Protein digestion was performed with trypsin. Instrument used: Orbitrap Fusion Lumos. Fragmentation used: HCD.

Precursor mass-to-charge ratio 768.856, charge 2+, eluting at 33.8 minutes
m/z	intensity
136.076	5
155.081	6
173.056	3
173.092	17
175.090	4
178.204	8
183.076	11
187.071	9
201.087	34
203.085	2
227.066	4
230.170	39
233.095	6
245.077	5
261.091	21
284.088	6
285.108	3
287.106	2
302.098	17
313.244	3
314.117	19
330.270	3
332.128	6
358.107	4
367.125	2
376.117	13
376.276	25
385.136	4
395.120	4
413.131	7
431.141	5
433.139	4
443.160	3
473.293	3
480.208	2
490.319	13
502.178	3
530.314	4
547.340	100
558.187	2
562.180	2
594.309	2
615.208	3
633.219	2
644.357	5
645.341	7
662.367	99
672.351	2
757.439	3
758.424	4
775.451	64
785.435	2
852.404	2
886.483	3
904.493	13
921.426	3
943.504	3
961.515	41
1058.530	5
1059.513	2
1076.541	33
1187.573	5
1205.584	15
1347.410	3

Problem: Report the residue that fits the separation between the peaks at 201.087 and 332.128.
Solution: The step is 131.041; methionine (M) has residue mass 131.040 and matches it.

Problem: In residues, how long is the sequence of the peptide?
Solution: It has 12 residues.

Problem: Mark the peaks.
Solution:
| m/z | ion |
|---|---|
| 376.28 | y1 +K[+229.1629] |
| 490.32 | y2 +N |
| 547.34 | y3 +G |
| 662.37 | y4 +D |
| 775.45 | y5 +I |
| 904.49 | y6 +E |
| 961.52 | y7 +G |
| 1076.54 | y8 +D |
| 1205.58 | y9 +E |
| 201.09 | b2 +EA |
| 332.13 | b3 +M |
| 633.22 | b6 +EDG |
| 473.29 | y2-17 |
| 530.31 | y3-17 |
| 644.36 | y4-18 |
| 645.34 | y4-17 |
| 757.44 | y5-18 |
| 758.42 | y5-17 |
| 886.48 | y6-18 |
| 943.50 | y7-18 |
| 1058.53 | y8-18 |
| 1059.51 | y8-17 |
| 1187.57 | y9-18 |
| 183.08 | b2-18 |
| 314.12 | b3-18 |
| 443.16 | b4-18 |
| 558.19 | b5-18 |
| 615.21 | b6-18 |
| 173.09 | a2 |
| 173.06 | internal DG |
| 175.09 | internal AM-28 |
| 187.07 | internal GE |
| 203.09 | internal AM |
| 227.07 | internal ED-18 |
| 233.10 | internal ME-28 |
| 245.08 | internal ED |
| 261.09 | internal ME |
| 284.09 | internal EDG-18 |
| 302.10 | internal EDG |
| 358.11 | internal MED-18 |
| 376.12 | internal MED |
| 431.14 | internal EDGE |
| 433.14 | internal MEDG |
| 230.17 | whole tag |

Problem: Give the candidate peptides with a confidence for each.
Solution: EAMEDGEIDGNK[+229.1629] 99%

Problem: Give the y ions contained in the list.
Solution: y1, y2, y3, y4, y5, y6, y7, y8 and y9.

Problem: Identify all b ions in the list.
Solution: b2, b3 and b6.

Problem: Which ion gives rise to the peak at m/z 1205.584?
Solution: The signal at m/z 1205.584 is annotated y9: the last 9 residues (EDGEIDGNK), charge 1+.